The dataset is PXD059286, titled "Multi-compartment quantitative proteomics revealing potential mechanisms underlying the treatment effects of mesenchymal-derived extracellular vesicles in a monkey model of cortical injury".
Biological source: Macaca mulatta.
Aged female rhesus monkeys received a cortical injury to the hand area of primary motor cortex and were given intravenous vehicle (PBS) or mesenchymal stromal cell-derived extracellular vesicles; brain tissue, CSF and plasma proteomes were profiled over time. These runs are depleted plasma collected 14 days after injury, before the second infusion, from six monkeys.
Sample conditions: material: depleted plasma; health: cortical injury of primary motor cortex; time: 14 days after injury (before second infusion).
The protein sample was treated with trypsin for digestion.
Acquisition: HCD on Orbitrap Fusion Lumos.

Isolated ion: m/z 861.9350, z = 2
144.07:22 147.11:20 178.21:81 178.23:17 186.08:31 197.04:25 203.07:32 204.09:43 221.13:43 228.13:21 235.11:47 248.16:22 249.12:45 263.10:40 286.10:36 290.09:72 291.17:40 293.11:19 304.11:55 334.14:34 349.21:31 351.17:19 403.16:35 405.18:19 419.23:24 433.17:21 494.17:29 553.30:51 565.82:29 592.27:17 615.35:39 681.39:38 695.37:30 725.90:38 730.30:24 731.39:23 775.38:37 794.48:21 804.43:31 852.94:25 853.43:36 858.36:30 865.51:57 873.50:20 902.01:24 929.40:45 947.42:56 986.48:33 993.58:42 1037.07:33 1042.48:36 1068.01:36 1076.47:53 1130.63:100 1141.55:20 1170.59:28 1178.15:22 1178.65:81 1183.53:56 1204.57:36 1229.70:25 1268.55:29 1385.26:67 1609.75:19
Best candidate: DFAC[Carbamidomethyl]VHQALKGFTTK
P(correct): 0.99
Mods: carbamidomethylation on C4
Molecular formula: C77H119N21O22S
Calculated mass: 1721.8559 Da
Precursor mass error: -0.3 ppm
Intensity explained: 39%
Bond coverage: 13 of 14
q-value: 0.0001
Precursor neutral mass: 1721.855 Da
Order taken from the database: G11-F12
Peak annotations:
144.07 22 none
147.11 20 y1
178.21 81 none
178.23 17 none
186.08 31 none
197.04 25 none
203.07 32 none
204.09 43 none
221.13 43 none
228.13 21 none
235.11 47 a2
248.16 22 y2
249.12 45 none
263.10 40 b2
286.10 36 none
290.09 72 none
291.17 40 none
293.11 19 none
304.11 55 none
334.14 34 b3
349.21 31 y3
351.17 19 none
403.16 35 none
405.18 19 none
419.23 24 none
433.17 21 none
494.17 29 b4
553.30 51 y5
565.82 29 y10^2+
592.27 17 none
615.35 39 y11^2+
681.39 38 y6
695.37 30 y12^2+
725.90 38 none
730.30 24 b6
731.39 23 none
775.38 37 none
794.48 21 y7
804.43 31 y14^2+
852.94 25 precursor-H2O^2+
853.43 36 precursor-NH3^2+
858.36 30 b7
865.51 57 y8
873.50 20 none
902.01 24 none
929.40 45 b8
947.42 56 none
986.48 33 none
993.58 42 y9
1037.07 33 none
1042.48 36 b9
1068.01 36 none
1076.47 53 none
1130.63 100 y10
1141.55 20 none
1170.59 28 b10
1178.15 22 none
1178.65 81 none
1183.53 56 none
1204.57 36 none
1229.70 25 y11
1268.55 29 none
1385.26 67 none
1609.75 19 none
Probable co-eluting peptide: SDTFYSFKYEIKEGDC[Carbamidomethyl]PVQSGK [z=3] - b2 203.07, y3 291.17, b3 304.11, y4 419.23, y9 947.42, y10 1076.47, y11 1204.57, b10 1268.55, y14 1609.75